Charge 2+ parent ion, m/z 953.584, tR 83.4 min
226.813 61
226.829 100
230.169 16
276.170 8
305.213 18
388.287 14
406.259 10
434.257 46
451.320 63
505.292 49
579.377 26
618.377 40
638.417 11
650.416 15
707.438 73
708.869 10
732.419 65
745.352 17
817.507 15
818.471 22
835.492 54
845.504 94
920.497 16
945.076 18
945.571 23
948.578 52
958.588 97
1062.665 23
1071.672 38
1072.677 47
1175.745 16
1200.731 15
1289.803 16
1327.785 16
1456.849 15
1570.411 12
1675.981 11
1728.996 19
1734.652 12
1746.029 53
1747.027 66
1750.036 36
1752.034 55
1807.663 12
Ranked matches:
#1 [TMTpro]-EALNLLIQGAQK[TMTpro] [near certain, 99%]
Bonds covered: 11 of 11 | Taxon: Bdellovibrio bacteriovorus | Order taken from the database: none
Fragment ions: cleaved tag (305.213), a_1+ (406.259), b_1+ (434.257), y_1+ (451.320), b_2+ (505.292), y_2+ (579.377), b_3+ (618.377), y_3+ (650.416), y_4+ (707.438), b_4+ (732.419), a_5+ (817.507), y_5-NH3+ (818.471), y_5+ (835.492), b_5+ (845.504), precursor-NH3++ (945.076), precursor-NH3++ isotope (945.571), y_6+ (948.578), b_6+ (958.588), b_7+ (1071.672), b_7+ isotope (1072.677), b_10+ (1327.785)

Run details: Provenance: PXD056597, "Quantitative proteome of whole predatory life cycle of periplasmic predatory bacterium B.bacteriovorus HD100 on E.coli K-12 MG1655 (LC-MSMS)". Sample: Bdellovibrio bacteriovorus HD100. Experimental condition: strain: HD100 and K-12 MG1655; material: cell pellet; genotype: wild type; medium: Ca/HEPES buffer. The peptides result from digestion with trypsin. Acquisition instrument: Orbitrap Fusion Lumos.